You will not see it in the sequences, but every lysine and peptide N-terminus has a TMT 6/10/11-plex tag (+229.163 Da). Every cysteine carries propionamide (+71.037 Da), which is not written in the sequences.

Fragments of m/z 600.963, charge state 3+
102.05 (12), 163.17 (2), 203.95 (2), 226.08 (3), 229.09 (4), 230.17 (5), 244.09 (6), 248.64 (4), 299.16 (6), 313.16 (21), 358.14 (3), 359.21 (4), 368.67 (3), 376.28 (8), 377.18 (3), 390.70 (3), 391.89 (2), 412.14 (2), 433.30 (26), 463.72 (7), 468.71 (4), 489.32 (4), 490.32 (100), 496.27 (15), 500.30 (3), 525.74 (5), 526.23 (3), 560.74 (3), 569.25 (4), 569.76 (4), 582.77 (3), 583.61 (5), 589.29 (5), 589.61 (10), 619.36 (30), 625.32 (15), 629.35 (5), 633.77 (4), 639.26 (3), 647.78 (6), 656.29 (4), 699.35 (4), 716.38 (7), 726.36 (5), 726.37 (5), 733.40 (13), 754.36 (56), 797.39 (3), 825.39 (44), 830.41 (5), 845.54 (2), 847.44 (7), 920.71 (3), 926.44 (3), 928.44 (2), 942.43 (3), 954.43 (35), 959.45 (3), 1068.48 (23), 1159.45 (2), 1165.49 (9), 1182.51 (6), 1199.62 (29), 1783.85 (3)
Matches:
  EHEEAENNEGGK 99%
Modifications: only the fixed ones | Monoisotopic mass: 1799.8692 Da | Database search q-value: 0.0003 | Taxon: Mus musculus | Neutral mass: 1799.867 Da
Matched peaks: imm. E = 102.05; EN-H2O internal = 226.08; NN internal = 229.09; tag ion = 230.17; EN internal = 244.09; b2^2 = 248.64; b3^2 = 313.16; b1 = 359.21; b4-H2O^2 = 368.67; y1 = 376.28; y2 = 433.30; b6-H2O^2 = 468.71; y3 = 490.32; b2 = 496.27; b7-H2O^2 = 525.74; b7-NH3^2 = 526.23; y4 = 619.36; b3 = 625.32; b9-NH3^2 = 647.78; b9^2 = 656.29; y5-NH3 = 716.38; a4 = 726.36; y5 = 733.40; b4 = 754.36; a5 = 797.39; b5 = 825.39; y6-NH3 = 830.41; y6 = 847.44; a6 = 926.44; b6 = 954.43; y7-NH3 = 959.45; b7 = 1068.48; b8-NH3 = 1165.49; b8 = 1182.51

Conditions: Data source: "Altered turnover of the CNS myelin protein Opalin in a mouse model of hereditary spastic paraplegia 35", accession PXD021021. The sample derives from Mus musculus. Sample conditions: material: brain myelin; mixed conditions: wild type and FA2H knockout at 6, 13 and 17 months. Digest: trypsin. Measurements were performed with LTQ Orbitrap Velos as the instrument. The software merged each recognised isotope cluster into one peak at charge 1.